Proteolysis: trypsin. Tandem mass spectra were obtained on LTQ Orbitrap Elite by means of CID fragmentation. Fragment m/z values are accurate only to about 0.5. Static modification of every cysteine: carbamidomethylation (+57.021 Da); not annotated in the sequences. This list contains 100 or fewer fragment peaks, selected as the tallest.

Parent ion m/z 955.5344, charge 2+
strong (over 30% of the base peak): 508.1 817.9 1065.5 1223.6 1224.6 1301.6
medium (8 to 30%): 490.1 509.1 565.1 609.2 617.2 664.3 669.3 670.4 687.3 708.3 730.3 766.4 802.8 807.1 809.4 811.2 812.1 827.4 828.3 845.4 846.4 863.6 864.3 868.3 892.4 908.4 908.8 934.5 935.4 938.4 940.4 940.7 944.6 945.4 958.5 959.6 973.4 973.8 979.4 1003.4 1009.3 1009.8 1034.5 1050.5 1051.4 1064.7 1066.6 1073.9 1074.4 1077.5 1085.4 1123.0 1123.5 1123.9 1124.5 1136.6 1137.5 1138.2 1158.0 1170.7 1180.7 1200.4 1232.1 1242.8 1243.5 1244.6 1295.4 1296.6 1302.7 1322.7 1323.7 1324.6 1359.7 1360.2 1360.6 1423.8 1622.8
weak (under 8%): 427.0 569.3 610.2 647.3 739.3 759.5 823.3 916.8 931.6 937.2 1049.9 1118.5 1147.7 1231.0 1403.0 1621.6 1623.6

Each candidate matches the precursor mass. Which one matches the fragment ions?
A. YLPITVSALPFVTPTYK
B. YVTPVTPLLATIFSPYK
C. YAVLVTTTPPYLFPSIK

A

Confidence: 0.99
Marked peaks: y15 2+ 817.9, y9 1065.5, y11 1223.6, y4 508.1, b12 1301.6, y10 1136.6, y9 isotope 1066.6, b8 845.4, y8-H2O 934.5, y5 609.2, b12 isotope 1302.7, y12 1322.7, b9 958.5, b6-H2O 669.3, b8-H2O 827.4, y13 1423.8, b8 isotope 846.4, y6 708.3, b9-H2O 940.4, b6-H2O isotope 670.4, b6 687.3, y4 isotope 509.1, y10 2+ 569.3, y5 isotope 610.2, y10-H2O 1118.5